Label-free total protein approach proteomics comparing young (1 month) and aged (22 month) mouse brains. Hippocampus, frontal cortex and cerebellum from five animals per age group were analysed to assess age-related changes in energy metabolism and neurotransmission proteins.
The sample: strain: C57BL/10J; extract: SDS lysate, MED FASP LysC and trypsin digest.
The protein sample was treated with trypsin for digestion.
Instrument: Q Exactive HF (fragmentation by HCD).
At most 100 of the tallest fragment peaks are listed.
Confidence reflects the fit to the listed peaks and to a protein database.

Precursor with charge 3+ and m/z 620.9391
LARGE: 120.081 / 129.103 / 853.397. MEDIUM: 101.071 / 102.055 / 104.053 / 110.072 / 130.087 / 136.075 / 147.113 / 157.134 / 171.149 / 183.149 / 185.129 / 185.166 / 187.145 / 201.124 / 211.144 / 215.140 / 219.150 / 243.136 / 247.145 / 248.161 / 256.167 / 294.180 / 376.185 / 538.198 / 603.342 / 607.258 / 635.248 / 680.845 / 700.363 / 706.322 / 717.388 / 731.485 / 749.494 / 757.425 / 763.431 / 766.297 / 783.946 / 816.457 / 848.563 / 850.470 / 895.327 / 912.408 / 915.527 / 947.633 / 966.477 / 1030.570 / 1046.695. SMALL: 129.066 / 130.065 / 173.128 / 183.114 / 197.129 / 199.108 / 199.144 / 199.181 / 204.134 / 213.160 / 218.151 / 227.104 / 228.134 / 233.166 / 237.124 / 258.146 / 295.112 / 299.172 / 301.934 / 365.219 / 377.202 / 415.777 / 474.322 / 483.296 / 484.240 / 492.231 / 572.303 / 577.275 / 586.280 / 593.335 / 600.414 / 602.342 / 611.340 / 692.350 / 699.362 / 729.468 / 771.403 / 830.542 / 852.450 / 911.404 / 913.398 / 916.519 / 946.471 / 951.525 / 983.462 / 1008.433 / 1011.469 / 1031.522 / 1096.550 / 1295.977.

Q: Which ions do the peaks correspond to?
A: Imm-Q 101.07, Imm-E 102.06, Imm-M 104.05, Imm-F 120.08, y_1-H2O 129.10, y_1-NH3 130.09, y_1 147.11, y_2 248.16, b_2 295.11, y_3 377.20, y_4 492.23, b_4 538.20, y_5 607.26, b_5 635.25, y_6 706.32, b_6 766.30, y_7 853.40, b_7 895.33, y_8 966.48

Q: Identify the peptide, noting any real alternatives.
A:
1. FM[Oxidation]QDPMEIFVDDETK [99%]
Another precursor seems to contribute: LAALNPESNTSGLDIFAK (3+), giving b_2 185.13, y_2 218.15, b_3 256.17, y_3 365.22, b_5 483.30, y_7 763.43, y_8 850.47